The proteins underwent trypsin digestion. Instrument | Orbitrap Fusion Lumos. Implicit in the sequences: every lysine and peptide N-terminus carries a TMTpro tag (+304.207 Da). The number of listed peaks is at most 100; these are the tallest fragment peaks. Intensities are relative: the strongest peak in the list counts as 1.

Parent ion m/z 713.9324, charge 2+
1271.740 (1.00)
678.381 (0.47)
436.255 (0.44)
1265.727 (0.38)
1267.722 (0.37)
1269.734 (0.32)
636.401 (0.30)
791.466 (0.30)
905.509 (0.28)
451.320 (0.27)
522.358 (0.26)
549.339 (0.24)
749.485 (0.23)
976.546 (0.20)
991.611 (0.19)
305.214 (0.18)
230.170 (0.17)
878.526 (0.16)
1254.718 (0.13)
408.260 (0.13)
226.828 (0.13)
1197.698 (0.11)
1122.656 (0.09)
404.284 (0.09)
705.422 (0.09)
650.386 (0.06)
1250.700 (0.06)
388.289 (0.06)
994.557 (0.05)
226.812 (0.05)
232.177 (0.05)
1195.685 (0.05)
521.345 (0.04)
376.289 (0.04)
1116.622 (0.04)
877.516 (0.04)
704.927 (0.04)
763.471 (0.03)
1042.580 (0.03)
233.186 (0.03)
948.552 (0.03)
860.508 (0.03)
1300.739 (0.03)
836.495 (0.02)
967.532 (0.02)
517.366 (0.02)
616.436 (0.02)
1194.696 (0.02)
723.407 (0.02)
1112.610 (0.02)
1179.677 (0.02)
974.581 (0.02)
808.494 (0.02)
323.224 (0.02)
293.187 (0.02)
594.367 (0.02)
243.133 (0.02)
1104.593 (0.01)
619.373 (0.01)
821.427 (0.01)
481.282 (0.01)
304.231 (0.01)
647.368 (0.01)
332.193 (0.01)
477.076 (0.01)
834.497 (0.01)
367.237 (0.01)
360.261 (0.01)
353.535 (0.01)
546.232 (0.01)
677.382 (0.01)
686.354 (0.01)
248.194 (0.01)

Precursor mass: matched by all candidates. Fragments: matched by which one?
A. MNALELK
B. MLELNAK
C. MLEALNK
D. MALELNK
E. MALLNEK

Answer: B
Ion matches (b and y): 4 for A, 12 for B, 8 for C, 4 for D and 4 for E.

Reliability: confident
Peak assignments: 451.320 y1+, 522.358 y2+, 636.401 y3+, 749.485 y4+, 878.526 y5+, 991.611 y6+, 436.255 b1+, 549.339 b2+, 678.381 b3+, 791.466 b4+, 905.509 b5+, 976.546 b6+, 619.373 y3-NH3+, 860.508 y5-H2O+, 974.581 y6-NH3+, 408.260 a1+, 521.345 a2+, 650.386 a3+, 763.471 a4+, 877.516 a5+, 948.552 a6+, 704.927 precursor-H2O++, 705.422 precursor-NH3++, 243.133 internal LE, 305.214 cleaved tag